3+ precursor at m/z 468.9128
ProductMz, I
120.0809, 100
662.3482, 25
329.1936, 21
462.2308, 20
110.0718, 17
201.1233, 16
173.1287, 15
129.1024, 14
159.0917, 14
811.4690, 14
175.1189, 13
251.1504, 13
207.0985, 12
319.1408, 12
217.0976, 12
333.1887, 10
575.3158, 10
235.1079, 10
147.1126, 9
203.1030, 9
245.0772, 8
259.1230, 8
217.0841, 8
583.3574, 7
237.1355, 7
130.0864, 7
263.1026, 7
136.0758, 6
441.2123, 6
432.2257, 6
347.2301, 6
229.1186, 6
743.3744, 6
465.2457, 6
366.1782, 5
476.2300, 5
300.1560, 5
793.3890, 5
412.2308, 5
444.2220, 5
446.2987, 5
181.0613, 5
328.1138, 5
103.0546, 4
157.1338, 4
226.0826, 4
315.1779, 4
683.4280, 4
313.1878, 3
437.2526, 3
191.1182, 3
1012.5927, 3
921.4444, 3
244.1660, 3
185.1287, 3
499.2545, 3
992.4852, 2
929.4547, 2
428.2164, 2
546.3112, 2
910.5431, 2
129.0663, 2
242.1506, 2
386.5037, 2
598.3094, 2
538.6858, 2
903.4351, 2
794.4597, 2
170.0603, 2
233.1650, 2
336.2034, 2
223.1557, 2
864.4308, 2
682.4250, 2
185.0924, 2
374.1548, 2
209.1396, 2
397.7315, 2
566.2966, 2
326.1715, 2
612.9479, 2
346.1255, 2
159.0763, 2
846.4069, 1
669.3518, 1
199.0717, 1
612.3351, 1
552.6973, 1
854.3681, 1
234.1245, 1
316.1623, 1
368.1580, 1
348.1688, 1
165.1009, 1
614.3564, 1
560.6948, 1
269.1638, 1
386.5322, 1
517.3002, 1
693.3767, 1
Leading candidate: IADIAGAMSLESAR
ID confidence: 99%
Other contenders: none
Calculated mass: 1403.7079 Da
Explained intensity: 20%
Bond coverage: 11 of 13
Protein match: Histidine ammonia-lyase (hutH, A0AAE6M7T2)
Location: 217-230
What each peak is:
  662.3482 y6
  462.2308 y4
  175.1189 y1
  333.1887 y3
  575.3158 y5
  743.3744 b8
  300.1560 b3
  793.3890 y7
  444.2220 y4-H2O
  157.1338 a2
  315.1779 y3-H2O
  921.4444 y9
  185.1287 b2
  992.4852 y10
  903.4351 y9-H2O
  864.4308 y8
  612.3351 b7
  316.1623 y3-NH3

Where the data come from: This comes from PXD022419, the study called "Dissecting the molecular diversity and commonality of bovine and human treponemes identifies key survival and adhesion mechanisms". Sample details: organism: Treponema phagedenis; material: cell pellet. Proteolytic enzyme: trypsin. Run on Q Exactive.